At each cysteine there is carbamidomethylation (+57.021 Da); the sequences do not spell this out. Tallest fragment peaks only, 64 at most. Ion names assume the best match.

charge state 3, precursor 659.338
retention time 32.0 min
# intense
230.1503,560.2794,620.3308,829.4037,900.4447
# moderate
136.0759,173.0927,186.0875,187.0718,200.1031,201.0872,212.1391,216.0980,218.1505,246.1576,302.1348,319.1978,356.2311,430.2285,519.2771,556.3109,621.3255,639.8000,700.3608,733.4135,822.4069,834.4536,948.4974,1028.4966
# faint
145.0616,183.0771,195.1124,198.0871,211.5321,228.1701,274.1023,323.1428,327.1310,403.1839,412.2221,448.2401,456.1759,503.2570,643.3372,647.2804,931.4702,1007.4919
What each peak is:
145.0616: int(SG)
173.0927: int(TA)
183.0771: int(AE-H2O)
187.0718: int(GE)
198.0871: int(NT-H2O)
200.1031: int(QA)
201.0872: int(AE)
212.1391: int(TK-H2O)
216.0980: int(NT)
218.1505: y2
228.1701: b2
230.1503: int(TK)
274.1023: int(ESG)
302.1348: int(TAE)
319.1978: y3
356.2311: b3
403.1839: int(TAET)
430.2285: y4-H2O
448.2401: y4
519.2771: y5
556.3109: b5
620.3308: y6
643.3372: b6
700.3608: b7
733.4135: y7
829.4037: b8
834.4536: y8
900.4447: b9
931.4702: y9-NH3
948.4974: y9
1028.4966: b10
Match: KVQAESGEAQNTLTAETKA (prob. 99%)
Molecular formula: C81H138N24O33 | Monoisotopic mass: 1974.9858 Da | Matched intensity: 72% | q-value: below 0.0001 | From protein: Small ribosomal subunit protein eS1 (BN1205_022930, B9PGG2) | Taxon: Toxoplasma gondii | Observed mass: 1974.992 Da | Order not fixed by the main ion series: K1-V2, A4-E5, K18-A19

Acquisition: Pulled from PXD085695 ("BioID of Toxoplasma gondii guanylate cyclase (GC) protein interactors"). Sample from Toxoplasma gondii RH. The sample: strain: RH; material: tachyzoites (purified from human foreskin fibroblasts); treatment: biotin 160 µM; time: 18 h; medium: D10 medium on human foreskin fibroblasts; extract: streptavidin pull-down of biotinylated proteins, on-bead trypsin digest. For digestion, trypsin was used. Data were collected on Q Exactive.